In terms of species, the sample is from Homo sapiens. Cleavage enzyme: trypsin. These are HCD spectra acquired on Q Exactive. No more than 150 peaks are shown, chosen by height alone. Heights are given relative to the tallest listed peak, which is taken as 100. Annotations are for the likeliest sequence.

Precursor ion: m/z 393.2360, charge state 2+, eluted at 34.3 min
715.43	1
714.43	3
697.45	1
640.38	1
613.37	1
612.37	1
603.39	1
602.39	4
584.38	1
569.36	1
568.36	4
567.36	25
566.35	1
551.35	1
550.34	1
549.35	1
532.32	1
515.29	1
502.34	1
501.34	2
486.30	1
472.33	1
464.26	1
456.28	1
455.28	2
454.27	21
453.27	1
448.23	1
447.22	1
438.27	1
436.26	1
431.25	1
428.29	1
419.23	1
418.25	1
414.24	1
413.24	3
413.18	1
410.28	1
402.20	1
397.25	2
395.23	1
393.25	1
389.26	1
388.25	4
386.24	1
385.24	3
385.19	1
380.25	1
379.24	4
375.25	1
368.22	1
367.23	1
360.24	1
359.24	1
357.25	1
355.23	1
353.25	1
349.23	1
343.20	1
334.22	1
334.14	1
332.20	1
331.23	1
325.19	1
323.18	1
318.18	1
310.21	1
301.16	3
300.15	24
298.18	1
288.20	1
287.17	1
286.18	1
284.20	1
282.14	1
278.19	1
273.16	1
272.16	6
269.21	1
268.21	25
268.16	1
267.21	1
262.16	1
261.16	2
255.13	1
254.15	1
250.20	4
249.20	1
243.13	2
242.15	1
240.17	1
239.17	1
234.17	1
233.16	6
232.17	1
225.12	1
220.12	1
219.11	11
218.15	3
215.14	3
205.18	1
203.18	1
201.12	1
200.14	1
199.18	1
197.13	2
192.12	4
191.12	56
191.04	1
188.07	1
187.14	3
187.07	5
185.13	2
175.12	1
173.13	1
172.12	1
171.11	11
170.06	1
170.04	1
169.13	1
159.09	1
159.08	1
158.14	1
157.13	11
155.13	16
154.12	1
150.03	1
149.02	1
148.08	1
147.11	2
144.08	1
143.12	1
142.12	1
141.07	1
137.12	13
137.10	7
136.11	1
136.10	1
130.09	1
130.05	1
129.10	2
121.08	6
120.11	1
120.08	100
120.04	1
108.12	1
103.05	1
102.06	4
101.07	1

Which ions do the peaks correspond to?
155.13 (y1) | 268.21 (y2) | 397.25 (y3) | 454.27 (y4) | 567.36 (y5) | 714.43 (y6) | 219.11 (b2) | 332.20 (b3) | 137.12 (y1-H2O) | 250.20 (y2-H2O) | 379.24 (y3-H2O) | 436.26 (y4-H2O) | 549.35 (y5-H2O) | 191.12 (a2) | 143.12 (internal LG-CO) | 159.08 (internal GE-CO) | 171.11 (internal LG) | 187.07 (internal GE) | 215.14 (internal EL-CO) | 225.12 (internal EL-H2O) | 233.16 (internal FL-CO) | 243.13 (internal EL) | 261.16 (internal FL) | 282.14 (internal LGE-H2O) | 300.15 (internal LGE) | 318.18 (internal FLG) | 413.24 (internal LGEL) | 447.22 (internal FLGE) | 102.06 (imm. E) | 120.08 (imm. F) | 121.08 (imm. F M+1) | 172.12 (internal LG M+1) | 188.07 (internal GE M+1) | 192.12 (a2 M+1) | 220.12 (b2 M+1) | 234.17 (internal FL-CO M+1) | 262.16 (internal FL M+1) | 269.21 (y2 M+1) | 301.16 (internal LGE M+1) | 380.25 (y3-H2O M+1) | 414.24 (internal LGEL M+1) | 448.23 (internal FLGE M+1) | 455.28 (y4 M+1) | 456.28 (y4 M+2) | 568.36 (y5 M+1) | 569.36 (y5 M+2) | 715.43 (y6 M+1)

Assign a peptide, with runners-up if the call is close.
1. AFLGELK[Label:13C(6)15N(2)] (confidence 99%)

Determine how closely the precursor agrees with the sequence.
Theory gives m/z 393.2360; the error is then 0.0 ppm.

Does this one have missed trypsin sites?
Missed sites: 0.

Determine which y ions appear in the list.
y1, y2, y3, y4, y5 and y6.